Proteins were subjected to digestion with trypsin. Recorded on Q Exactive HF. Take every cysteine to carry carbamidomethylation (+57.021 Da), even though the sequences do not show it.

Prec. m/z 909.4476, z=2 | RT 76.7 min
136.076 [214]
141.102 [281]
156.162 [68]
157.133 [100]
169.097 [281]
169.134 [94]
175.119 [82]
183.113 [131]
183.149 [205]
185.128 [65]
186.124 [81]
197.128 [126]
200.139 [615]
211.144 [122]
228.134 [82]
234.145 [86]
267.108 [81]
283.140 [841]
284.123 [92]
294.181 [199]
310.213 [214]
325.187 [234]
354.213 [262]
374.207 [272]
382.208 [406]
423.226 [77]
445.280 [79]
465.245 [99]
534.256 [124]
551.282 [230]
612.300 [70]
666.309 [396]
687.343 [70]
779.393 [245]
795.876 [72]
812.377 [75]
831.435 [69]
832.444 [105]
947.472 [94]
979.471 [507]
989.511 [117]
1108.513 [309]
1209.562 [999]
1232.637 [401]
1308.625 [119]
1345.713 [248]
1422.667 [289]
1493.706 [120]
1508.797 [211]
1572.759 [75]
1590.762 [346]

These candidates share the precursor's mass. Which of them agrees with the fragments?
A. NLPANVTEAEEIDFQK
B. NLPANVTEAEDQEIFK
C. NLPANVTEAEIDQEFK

NLPANVTEAEIDQEFK, choice C. Matched b and y ions per candidate: 11 for A, 12 for B and 14 for C.

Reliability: 0.99
Peak identities:
ion	m/z
y2	294.181
y3	423.226
y4	551.282
y5	666.309
y6	779.393
y8	979.471
y9	1108.513
y10	1209.562
y11	1308.625
y12	1422.667
y13	1493.706
y14	1590.762
b2	228.134
b3	325.187
y4-NH3	534.256
y14-H2O	1572.759
a2	200.139
PA-CO internal	141.102
PA internal	169.097
LP-CO internal	183.149
LP internal	211.144
PAN internal	283.140
PANV internal	382.208
PANVTE internal	612.300
Probable co-eluting peptide: VPLYIGSVEEVEKVEK/2 at m/z 909.50, with b2 197.128, b3 310.213, y8 989.511, y11 1232.637, y12 1345.713